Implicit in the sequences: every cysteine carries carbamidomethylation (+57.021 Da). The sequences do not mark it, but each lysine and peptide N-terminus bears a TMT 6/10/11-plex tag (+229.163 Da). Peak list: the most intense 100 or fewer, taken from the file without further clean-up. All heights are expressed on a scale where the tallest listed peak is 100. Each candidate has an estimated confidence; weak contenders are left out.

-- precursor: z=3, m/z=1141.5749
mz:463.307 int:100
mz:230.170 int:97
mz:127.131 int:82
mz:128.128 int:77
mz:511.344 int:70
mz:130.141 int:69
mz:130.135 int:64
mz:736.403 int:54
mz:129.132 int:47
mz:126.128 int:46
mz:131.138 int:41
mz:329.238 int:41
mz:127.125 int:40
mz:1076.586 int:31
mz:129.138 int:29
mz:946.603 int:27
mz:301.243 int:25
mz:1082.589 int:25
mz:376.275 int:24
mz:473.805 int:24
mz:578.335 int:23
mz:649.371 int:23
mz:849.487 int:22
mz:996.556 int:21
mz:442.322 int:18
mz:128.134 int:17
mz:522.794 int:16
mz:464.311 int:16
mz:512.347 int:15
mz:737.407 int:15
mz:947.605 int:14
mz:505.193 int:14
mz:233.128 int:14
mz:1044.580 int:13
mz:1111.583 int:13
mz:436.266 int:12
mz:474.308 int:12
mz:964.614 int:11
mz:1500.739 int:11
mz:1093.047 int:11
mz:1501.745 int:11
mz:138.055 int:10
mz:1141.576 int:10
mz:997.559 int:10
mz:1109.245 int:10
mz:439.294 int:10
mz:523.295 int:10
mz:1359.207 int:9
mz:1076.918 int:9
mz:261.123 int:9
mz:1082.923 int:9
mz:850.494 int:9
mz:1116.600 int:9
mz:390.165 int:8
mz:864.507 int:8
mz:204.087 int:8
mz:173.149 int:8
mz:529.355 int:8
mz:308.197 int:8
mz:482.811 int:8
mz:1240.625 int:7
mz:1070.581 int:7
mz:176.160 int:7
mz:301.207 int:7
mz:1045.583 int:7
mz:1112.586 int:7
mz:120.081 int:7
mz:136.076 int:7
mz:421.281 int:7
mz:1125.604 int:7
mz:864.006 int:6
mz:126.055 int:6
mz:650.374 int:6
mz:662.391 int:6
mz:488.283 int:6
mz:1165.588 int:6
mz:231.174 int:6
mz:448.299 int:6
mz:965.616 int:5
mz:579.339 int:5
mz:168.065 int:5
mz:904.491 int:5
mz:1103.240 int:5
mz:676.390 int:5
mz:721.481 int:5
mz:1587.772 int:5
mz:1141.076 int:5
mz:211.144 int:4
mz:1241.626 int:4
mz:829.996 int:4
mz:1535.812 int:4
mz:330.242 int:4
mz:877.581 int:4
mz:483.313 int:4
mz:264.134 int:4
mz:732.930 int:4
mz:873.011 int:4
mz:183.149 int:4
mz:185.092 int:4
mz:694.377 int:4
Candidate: VLS(ph)PLRS(ph)PPLLGSESPYEDFLSADSK (prob. 0.98)
Mass error: +4.8 ppm
Explained intensity: 78%
Bonds covered: 14 of 25
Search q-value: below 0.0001
Protein match: Microtubule-associated protein 1B (Map1b, P14873)
Precursor neutral mass: 3421.703 Da
Labelled peaks: 120.08 is immonium F, 126.13 is tag reporter, 127.13 is tag reporter, 127.13 is tag reporter, 128.13 is tag reporter, 128.13 is tag reporter, 129.13 is tag reporter, 129.14 is tag reporter, 130.14 is tag reporter, 130.14 is tag reporter, 131.14 is tag reporter, 136.08 is immonium Y, 183.15 is int PL-CO, 185.09 is int SP, 211.14 is int PL, 230.17 is tag ion, 231.17 is tag ion M+1, 233.13 is int PY-CO, 261.12 is int PY, 301.24 is a(1), 308.20 is int PPL, 329.24 is b(1), 330.24 is b(1) M+1, 376.28 is y(1), 390.17 is int PYE, 421.28 is int PPLL, 439.29 is b(6)-H3PO4++, 442.32 is b(2), 463.31 is y(2), 464.31 is y(2) M+1, 488.28 is b(6)++, 505.19 is int PYED, 511.34 is b(3)-H3PO4, 512.35 is b(3)-H3PO4 M+1, 522.79 is b(7)-H3PO4++, 523.30 is b(7)-H3PO4++ M+1, 578.34 is y(3), 579.34 is y(3) M+1, 649.37 is y(4), 650.37 is y(4) M+1, 676.39 is b(10)-H3PO4++, 721.48 is b(5)-H3PO4, 732.93 is b(11)-H3PO4++, 736.40 is y(5), 737.41 is y(5) M+1, 849.49 is y(6), 850.49 is y(6) M+1, 877.58 is b(6)-H3PO4, 996.56 is y(7), 997.56 is y(7) M+1, 1044.58 is b(7)-H3PO4, 1045.58 is b(7)-H3PO4 M+1, 1111.58 is y(8), 1112.59 is y(8) M+1, 1141.58 is prec+++, 1240.63 is y(9), 1241.63 is y(9) M+1, 1500.74 is y(11), 1501.75 is y(11) M+1, 1587.77 is y(12)

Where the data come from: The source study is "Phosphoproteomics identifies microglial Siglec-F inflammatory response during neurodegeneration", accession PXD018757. Sample species: Mus musculus. Experimental condition: method: TMT labelled, phosphopeptide enrichment, LC-MS/MS. Proteolytic enzyme: trypsin. Fragmentation | HCD.